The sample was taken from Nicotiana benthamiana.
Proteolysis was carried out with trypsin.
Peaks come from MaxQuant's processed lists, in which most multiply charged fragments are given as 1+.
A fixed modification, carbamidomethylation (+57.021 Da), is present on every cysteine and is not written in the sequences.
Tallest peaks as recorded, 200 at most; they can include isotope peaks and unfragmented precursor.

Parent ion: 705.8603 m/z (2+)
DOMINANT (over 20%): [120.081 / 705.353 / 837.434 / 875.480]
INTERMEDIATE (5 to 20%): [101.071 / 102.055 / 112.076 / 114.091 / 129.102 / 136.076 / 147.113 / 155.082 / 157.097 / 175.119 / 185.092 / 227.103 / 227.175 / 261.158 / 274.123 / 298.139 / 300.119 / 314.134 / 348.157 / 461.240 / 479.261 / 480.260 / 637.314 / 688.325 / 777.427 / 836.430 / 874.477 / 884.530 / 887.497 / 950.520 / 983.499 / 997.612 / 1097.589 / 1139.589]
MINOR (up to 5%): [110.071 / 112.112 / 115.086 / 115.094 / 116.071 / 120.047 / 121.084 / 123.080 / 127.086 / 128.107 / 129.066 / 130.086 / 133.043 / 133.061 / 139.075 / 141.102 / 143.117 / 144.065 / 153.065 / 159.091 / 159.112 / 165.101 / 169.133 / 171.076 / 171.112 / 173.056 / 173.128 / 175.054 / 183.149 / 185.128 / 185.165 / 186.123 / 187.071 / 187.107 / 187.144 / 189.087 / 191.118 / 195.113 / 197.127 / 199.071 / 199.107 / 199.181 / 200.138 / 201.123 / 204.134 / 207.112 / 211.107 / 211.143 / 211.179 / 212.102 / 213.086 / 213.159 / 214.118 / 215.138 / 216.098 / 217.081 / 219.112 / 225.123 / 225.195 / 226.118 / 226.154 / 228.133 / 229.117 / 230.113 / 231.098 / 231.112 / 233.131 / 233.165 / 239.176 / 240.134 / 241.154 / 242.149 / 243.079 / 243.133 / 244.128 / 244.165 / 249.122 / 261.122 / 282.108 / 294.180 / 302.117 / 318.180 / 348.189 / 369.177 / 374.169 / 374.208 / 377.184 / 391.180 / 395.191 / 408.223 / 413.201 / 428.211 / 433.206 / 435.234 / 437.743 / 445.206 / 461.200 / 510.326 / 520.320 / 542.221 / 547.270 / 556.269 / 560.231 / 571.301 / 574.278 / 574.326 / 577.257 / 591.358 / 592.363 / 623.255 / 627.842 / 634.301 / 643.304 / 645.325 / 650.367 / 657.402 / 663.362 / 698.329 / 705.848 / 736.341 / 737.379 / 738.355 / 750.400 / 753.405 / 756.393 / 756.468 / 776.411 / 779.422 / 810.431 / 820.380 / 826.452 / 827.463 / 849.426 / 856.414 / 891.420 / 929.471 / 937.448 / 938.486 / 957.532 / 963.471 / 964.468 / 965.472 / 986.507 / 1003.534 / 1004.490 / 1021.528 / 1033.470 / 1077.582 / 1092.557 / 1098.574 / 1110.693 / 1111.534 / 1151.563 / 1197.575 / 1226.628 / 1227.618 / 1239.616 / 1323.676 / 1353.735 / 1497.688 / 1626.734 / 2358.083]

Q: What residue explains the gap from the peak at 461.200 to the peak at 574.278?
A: Subtraction gives 113.078, which matches the residue mass of leucine or isoleucine (L/I) (113.084).

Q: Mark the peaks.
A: 147.113 -> y1 +K, 391.180 -> y3 +DE, 637.314 -> y5 +FV, 750.400 -> y6 +L, 837.434 -> y7 +S, 950.520 -> y8 +I, 1097.589 -> y9 +F, 1226.628 -> y10 +E, 1323.676 -> y11 +P, 185.092 -> b2 +SP, 314.134 -> b3 +E, 461.200 -> b4 +F, 574.278 -> b5 +I, 129.102 -> y1-H2O, 130.086 -> y1-NH3, 556.269 -> b5-H2O, 643.304 -> b6-H2O, 756.393 -> b7-H2O, 157.097 -> a2, 433.206 -> a4, 348.189 -> int FIS, 374.169 -> int PEF, 102.055 -> E immonium, 120.081 -> F immonium, 121.084 -> F immonium M+1

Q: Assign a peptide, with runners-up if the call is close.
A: SPEFISLFVDEK
Reliability: 0.98

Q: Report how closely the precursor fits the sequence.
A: From the calculated m/z, 705.8612, an error of -1.3 ppm follows.

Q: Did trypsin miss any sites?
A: None.

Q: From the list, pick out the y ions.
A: y1, y3, y5, y6, y7, y8, y9, y10 and y11.

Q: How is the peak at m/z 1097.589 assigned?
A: m/z 1097.589 is identified as y9, representing the last 9 residues (FISLFVDEK), charge 1+.